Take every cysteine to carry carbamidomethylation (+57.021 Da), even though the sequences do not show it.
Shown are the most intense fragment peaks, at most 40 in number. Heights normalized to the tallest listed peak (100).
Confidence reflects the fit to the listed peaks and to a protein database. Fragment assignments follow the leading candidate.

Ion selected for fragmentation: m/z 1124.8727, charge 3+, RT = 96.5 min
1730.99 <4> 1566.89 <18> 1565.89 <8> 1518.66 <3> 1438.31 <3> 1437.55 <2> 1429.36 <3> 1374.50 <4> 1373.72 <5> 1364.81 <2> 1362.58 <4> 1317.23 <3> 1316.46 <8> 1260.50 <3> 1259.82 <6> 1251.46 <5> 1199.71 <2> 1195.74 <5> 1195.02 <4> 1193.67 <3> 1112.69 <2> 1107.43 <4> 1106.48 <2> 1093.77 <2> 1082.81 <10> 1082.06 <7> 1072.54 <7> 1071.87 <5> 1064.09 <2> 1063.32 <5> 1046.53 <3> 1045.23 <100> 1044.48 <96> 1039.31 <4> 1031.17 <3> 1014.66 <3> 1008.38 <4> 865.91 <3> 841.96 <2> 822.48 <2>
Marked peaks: y8 = 1014.66, y11 = 1199.71, y12 = 1362.58, y16 = 1730.99, y18(2+) = 1008.38, y22(2+) = 1259.82, y23(2+) = 1316.46, y27(2+) = 1565.89, y27(3+) = 1044.48
Suggested sequence: AGLPCQDLEFVQFHPTGIYGAGCLITEGCR(+6.02), 90%
Modified residues: a heavy SILAC label on R30
Calculated monoisotopic mass: 3371.5833 Da
Precursor mass error: +3.9 ppm
Share of listed intensity explained: 37%
Order not shown by the fragments: A1-L3, P4-D7, E9-Q12, F13-H14, P15-I18, G20-G22, C23-R30

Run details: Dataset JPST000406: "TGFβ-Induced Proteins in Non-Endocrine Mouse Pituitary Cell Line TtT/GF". The sample under study is from Mus musculus. The proteins underwent trypsin digestion. Instrument for these spectra: LTQ Orbitrap. Fragment m/z values are accurate only to about 0.5.